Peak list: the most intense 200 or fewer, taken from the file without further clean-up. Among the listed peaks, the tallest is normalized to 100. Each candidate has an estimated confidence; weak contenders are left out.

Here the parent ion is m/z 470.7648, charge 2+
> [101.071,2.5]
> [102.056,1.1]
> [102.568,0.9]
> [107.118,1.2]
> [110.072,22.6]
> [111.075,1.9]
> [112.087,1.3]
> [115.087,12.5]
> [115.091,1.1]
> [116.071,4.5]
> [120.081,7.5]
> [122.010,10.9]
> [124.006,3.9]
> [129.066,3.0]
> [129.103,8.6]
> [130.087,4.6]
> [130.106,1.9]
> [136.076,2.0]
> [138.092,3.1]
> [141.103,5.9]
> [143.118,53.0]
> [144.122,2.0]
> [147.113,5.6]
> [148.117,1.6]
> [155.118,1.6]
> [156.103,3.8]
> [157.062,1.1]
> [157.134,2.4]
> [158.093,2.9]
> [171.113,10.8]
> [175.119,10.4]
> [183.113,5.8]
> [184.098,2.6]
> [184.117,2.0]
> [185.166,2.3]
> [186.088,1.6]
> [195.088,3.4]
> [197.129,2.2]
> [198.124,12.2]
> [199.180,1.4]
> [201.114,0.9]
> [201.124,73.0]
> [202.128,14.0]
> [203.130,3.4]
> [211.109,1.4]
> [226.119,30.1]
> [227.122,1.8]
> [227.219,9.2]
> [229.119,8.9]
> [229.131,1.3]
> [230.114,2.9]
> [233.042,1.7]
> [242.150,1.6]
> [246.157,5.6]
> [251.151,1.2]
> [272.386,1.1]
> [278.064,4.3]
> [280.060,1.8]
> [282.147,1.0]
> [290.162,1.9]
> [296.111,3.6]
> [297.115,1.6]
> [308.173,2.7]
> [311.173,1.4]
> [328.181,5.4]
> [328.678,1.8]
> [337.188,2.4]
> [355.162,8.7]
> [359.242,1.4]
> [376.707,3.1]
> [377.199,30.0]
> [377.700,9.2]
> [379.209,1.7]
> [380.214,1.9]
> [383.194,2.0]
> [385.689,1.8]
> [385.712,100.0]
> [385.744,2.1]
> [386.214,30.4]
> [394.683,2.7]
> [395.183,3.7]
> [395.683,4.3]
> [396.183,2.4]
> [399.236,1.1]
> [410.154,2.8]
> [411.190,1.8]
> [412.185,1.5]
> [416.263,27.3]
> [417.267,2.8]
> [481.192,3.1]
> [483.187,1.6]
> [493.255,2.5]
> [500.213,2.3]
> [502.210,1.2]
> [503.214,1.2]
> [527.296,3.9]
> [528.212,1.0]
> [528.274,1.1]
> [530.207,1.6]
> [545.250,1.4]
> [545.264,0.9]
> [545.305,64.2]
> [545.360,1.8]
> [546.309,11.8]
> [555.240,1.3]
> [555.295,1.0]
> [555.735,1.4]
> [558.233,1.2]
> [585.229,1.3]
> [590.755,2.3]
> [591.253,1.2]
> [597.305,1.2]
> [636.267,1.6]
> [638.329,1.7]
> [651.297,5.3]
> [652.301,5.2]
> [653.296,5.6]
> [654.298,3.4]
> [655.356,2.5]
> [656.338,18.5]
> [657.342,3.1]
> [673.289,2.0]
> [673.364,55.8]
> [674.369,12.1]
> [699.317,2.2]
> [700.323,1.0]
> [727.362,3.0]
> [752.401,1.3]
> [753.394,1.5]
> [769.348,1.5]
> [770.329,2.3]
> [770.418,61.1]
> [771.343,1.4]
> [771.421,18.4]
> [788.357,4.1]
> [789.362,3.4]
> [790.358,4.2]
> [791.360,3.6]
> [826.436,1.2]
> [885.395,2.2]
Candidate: GLPQEGLAR
Chance of being right: 0.99
PTMs: none
Chemical formula: C40H69N13O13
Calculated mass: 939.5138 Da
Precursor error: +1.3 ppm
Matched intensity: 62%
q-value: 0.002
Precursor neutral mass: 939.515 Da
Specificity: one end was not made by the enzyme
Peak labels:
y1 175.119
y2 246.157
y3 359.242
y4 416.263
y5 545.305
y6 673.364
y6(2+) 337.188
y7 770.418
y7(2+) 385.712
b2 171.113
y1-NH3 158.093
y2-NH3 229.131
y4-NH3 399.236
y5-H2O 527.296
y5-NH3 528.274
y6-H2O 655.356
y6-NH3 656.338
y6-H2O(2+) 328.181
y7-H2O 752.401
y7-NH3 753.394
y7-H2O(2+) 376.707
y7-NH3(2+) 377.199
a2 143.118
PQ-CO internal 198.124
PQ internal 226.119
GLA internal 242.150
PQE internal 355.162
PQEG internal 412.185
immonium Q 101.071
immonium E 102.056
immonium R-NH3 112.087
a2 13C 144.122
PQ internal 13C 227.122
y7-NH3(2+) 13C 377.700
y7(2+) 13C 386.214
y4 13C 417.267
y5 13C 546.309
y6-NH3 13C 657.342
y6 13C 674.369
y7 13C 771.421

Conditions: Sample organism: Danio rerio. Cleavage enzyme: trypsin. How were the ions fragmented? By HCD.